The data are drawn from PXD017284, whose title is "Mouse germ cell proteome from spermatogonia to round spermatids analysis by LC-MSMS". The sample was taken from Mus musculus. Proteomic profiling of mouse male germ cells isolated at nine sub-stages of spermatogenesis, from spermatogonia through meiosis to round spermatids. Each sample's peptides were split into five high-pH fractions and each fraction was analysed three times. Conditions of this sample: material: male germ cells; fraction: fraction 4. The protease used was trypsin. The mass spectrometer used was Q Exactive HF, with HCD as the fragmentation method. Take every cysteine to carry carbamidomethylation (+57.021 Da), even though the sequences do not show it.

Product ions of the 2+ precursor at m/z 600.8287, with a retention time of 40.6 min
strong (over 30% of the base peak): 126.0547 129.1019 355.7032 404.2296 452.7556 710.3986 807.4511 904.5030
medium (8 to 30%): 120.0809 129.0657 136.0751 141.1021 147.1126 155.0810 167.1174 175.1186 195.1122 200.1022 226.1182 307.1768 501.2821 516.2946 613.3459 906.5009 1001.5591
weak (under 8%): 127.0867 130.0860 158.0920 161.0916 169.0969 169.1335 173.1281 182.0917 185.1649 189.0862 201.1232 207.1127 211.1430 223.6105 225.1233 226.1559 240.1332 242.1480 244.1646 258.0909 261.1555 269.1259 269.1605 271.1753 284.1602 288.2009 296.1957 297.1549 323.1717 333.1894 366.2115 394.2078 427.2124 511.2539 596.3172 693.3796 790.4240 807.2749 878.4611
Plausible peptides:
1) GAAPPPPPPMIR	confident, 99%
Calculated mass: 1199.6485 Da | Precursor error: -4.7 ppm | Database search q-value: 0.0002 | Taxon: Mus musculus | Precursor neutral mass: 1199.643 Da | Stretches of unproven order: G1-A2, P9-M10
Interpreted peaks: y7 = 807.4511, y8 = 904.5030, y7^2 = 404.2296, y6 = 710.3986, y6^2 = 355.7032, y8^2 = 452.7556, int. PP = 195.1122, y5 = 613.3459, y9^2 = 501.2821, y1 = 175.1186, int. PP-CO = 167.1174, y9 = 1001.5591, b3 = 200.1022, b2 = 129.0657, y4 = 516.2946, int. AP-CO = 141.1021, b3-H2O = 182.0917, int. AP = 169.0969, b4 = 297.1549, a4 = 269.1605, y6-NH3 = 693.3796, y7-NH3 = 790.4240, y2-NH3 = 271.1753, y5-NH3 = 596.3172, a5 = 366.2115, b5 = 394.2078, y1-NH3 = 158.0920, int. AAP = 240.1332, y2 = 288.2009